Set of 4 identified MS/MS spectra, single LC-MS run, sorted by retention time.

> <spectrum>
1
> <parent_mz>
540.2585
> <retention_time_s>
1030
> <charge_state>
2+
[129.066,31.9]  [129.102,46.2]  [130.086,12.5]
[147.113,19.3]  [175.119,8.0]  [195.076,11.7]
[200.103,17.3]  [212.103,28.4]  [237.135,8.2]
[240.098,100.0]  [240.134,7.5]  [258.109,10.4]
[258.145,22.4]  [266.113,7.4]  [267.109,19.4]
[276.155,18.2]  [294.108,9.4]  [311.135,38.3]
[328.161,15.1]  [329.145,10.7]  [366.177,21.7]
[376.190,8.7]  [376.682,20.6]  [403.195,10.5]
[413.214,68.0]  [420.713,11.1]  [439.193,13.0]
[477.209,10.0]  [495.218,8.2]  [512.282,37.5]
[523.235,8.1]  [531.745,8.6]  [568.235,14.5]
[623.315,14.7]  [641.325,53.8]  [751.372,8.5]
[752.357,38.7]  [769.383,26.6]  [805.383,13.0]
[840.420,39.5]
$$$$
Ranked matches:
1. (-17.03)-QQAQEVHEK (prob. 0.99)
Mods: cyclisation to pyroglutamate on the N-terminus | Precursor error: -1.7 ppm
Peak assignments: b2 = 240.098, y3 = 413.214, y5 = 641.325, y1-H2O = 129.102, y7 = 840.420, y6-NH3 = 752.357, b3 = 311.135, y4 = 512.282, a2 = 212.103, y6 = 769.383, y2-H2O = 258.145, EVH internal = 366.177, y6-NH3²⁺ = 376.682, HE internal = 267.109, y1 = 147.113, y2 = 276.155, QA internal = 200.103, QAQ internal = 328.161, y5-H2O = 623.315, b5 = 568.235, b4 = 439.193, y1-NH3 = 130.086, y7²⁺ = 420.713, AQE internal = 329.145, QE internal = 258.109, b3-NH3 = 294.108, y6-H2O²⁺ = 376.190, prec-NH3²⁺ = 531.745, y6-H2O = 751.372, VH internal = 237.135, EVHE internal = 495.218

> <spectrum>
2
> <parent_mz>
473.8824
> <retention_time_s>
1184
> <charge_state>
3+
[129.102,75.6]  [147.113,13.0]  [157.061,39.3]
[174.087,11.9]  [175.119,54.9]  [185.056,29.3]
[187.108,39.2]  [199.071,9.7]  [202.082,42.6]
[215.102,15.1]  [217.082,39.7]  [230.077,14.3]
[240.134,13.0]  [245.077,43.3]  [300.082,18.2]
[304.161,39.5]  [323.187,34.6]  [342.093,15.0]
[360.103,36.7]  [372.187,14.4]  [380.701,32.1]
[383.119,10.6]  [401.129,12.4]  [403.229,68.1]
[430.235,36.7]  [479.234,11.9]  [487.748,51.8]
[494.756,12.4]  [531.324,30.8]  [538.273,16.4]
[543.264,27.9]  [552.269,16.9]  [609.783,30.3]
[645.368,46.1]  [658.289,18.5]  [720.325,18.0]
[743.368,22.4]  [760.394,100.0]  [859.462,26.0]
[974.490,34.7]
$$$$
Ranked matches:
1. SNDEDVDNKVER (prob. 0.99)
Mods: none | Precursor error: -1.4 ppm
Peak assignments: y6 = 760.394, y3 = 403.229, y1 = 175.119, y8²⁺ = 487.748, y5 = 645.368, DE internal = 245.077, b2 = 202.082, DE-CO internal = 217.082, y2 = 304.161, DV-CO internal = 187.108, DED internal = 360.103, y7²⁺ = 430.235, y8 = 974.490, y5²⁺ = 323.187, y6²⁺ = 380.701, y4 = 531.324, y10²⁺ = 609.783, b2-NH3 = 185.056, y9-H2O²⁺ = 543.264, y7 = 859.462, y6-NH3 = 743.368, y11-NH3²⁺ = 658.289, b3-NH3 = 300.082, y9²⁺ = 552.269, DV internal = 215.102, DED-H2O internal = 342.093, y6-NH3²⁺ = 372.187, ND internal = 230.077, y8-NH3²⁺ = 479.234, a2 = 174.087

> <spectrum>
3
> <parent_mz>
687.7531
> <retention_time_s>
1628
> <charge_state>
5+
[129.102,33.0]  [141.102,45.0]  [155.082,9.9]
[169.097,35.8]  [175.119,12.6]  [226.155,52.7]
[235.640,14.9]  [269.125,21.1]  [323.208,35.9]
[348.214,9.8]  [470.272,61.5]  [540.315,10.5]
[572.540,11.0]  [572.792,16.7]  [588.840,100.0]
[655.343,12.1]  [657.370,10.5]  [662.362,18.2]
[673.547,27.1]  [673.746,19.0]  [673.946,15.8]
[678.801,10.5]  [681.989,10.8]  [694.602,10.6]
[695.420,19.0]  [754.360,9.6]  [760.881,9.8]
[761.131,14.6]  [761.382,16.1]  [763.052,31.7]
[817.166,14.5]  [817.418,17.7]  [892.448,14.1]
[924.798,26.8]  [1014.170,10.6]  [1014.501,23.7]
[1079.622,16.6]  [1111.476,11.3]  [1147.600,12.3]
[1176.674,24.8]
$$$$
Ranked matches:
1. APPKPGNPPPGHPGGQSSSGTSQHPPSLSPKPPTR via the M+1 peak (prob. 0.90)
Mods: none
Peak assignments: y11²⁺ = 588.840, y4 = 470.272, PK internal = 226.155, a2 = 141.102, PPK internal = 323.208, b2 = 169.097, y23³⁺ = 763.052, y28³⁺ = 924.798, y11 = 1176.674, y31³⁺ iso1 = 1014.501, PGN internal = 269.125, y6 = 695.420, b7 = 662.362, y10 = 1079.622, y4²⁺ = 235.640, y27³⁺ = 892.448, y1 = 175.119, b12 = 1147.600, y31³⁺ = 1014.170, y12²⁺ = 657.370, y10²⁺ = 540.315, PG internal = 155.082, y6²⁺ = 348.214

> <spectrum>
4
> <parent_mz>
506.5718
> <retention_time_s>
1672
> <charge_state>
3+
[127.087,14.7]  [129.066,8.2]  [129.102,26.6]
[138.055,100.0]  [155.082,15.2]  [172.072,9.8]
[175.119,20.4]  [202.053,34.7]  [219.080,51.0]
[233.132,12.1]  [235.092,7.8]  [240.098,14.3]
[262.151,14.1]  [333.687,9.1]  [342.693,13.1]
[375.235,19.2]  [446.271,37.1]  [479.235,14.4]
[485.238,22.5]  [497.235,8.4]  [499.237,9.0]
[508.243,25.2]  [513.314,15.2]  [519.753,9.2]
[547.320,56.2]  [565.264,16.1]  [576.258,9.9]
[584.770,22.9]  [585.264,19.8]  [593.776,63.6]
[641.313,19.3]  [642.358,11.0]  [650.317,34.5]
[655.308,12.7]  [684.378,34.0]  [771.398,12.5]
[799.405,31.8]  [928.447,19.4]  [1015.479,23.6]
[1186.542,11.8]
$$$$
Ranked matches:
1. AM(+15.99)LGNSEDHTALSR (prob. 0.99)
Mods: oxidation on M2 | Precursor error: -0.3 ppm
Peak assignments: y11²⁺ = 593.776, y5 = 547.320, b2 = 219.080, y4 = 446.271, y12²⁺ = 650.317, y6 = 684.378, y7 = 799.405, y9²⁺ = 508.243, y9 = 1015.479, y11-H2O²⁺ = 584.770, prec-CH4SO³⁺ = 485.238, y1 = 175.119, y11-NH3²⁺ = 585.264, y8 = 928.447, y12-H2O²⁺ = 641.313, y3 = 375.235, y10²⁺ = 565.264, b2-CH4SO = 155.082, y2 = 262.151, y6²⁺ = 342.693, b7-CH4SO = 655.308, y11 = 1186.542, GN internal = 172.072, y6-H2O²⁺ = 333.687, y9-H2O²⁺ = 499.237

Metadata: Sample from Homo sapiens. The sample: clinical group: histologically normal; time: fetal; material: gut; extract: basic reversed-phase peptide fractionation; method: basic reversed-phase fractionation, LTQ Orbitrap Elite; fraction: 13. Fragmentation used: HCD.